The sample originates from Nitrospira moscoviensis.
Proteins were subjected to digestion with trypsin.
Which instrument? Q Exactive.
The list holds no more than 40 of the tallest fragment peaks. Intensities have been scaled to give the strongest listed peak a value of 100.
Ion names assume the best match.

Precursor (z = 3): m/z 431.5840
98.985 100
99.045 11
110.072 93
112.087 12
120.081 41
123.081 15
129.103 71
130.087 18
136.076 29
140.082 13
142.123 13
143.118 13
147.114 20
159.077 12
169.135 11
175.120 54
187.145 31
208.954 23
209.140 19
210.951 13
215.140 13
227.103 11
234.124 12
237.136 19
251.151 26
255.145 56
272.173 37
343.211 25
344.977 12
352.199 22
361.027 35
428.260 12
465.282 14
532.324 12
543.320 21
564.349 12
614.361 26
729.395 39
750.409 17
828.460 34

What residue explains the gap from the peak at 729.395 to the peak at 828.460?
Delta = 99.065; match: valine (V) (residue mass 99.068).

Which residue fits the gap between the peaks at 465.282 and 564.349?
Measured gap 99.067 versus residue mass 99.068: a match to valine (V).

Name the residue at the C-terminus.
Residue: arginine (R).

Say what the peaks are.
175.12,y1
272.17,y2
343.21,y3
543.32,y5
614.36,y6
729.40,y7
828.46,y8
215.14,b2
465.28,b4
564.35,b5
750.41,b7
255.15,y2-NH3
187.15,a2
159.08,SA internal
209.14,HV-CO internal
237.14,HV internal
251.15,LH internal
352.20,TLH internal
110.07,imm. H
112.09,imm. R-NH3

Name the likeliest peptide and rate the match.
1) LTLHVN(deam)ALSAPR	99%

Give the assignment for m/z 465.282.
m/z 465.282 corresponds to b4, i.e. the first 4 residues (LTLH), charge 1+.

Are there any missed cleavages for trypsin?
None present.

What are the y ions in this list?
y1, y2, y3, y5, y6, y7 and y8.

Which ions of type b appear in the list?
b2, b4, b5 and b7.